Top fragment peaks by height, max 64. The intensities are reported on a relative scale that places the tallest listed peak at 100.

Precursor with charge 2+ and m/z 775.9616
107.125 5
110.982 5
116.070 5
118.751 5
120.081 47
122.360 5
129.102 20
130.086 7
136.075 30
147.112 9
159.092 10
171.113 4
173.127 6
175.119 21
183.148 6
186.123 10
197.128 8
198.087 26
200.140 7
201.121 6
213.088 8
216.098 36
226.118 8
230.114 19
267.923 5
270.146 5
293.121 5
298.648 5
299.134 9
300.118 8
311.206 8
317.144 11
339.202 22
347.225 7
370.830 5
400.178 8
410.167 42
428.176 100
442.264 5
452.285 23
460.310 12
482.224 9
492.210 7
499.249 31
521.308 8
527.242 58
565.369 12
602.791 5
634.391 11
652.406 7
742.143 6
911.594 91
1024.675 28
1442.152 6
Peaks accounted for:
147.112 → y1 +K
347.225 → y3 +SI
460.310 → y4 +L
911.594 → y9
1024.675 → y10 +L
213.088 → b2 +(pyro)-QT
300.118 → b3 +S
428.176 → b4 +Q
527.242 → b5 +V
129.102 → y1-H2O
130.086 → y1-NH3
410.167 → b4-H2O
499.249 → a5
171.113 → internal-GL
173.127 → internal-LS-CO
198.087 → internal-SQ-H2O
201.121 → internal-LS
216.098 → internal-SQ
226.118 → internal-PAG
299.134 → internal-TSQ-H2O
317.144 → internal-TSQ
339.202 → internal-LPAG
452.285 → internal-PAGLI
565.369 → internal-PAGLIL
Best match: (pyro)-QTSQVLPAGLILSIK - firm
Mods: cyclisation to pyroglutamate on the N-terminus | Formula: C71H123N17O21 | Precursor mass error: +0.5 ppm | Bond coverage: 8 of 14 | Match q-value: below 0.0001 | Observed mass: 1549.909 Da | Residues whose order the peaks leave open: Q1-T2, P7-I11, S13-I14

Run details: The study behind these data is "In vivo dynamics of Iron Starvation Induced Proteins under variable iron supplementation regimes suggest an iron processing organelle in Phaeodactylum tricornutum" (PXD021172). The sample analysed here came from Phaeodactylum tricornutum. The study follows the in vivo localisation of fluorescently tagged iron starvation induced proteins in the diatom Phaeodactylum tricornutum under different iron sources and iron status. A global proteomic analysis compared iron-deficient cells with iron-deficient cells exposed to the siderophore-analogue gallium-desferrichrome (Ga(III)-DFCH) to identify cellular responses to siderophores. The sample: material: cells. The sample was digested using trypsin. The experiment used Q Exactive Plus as its mass spectrometer.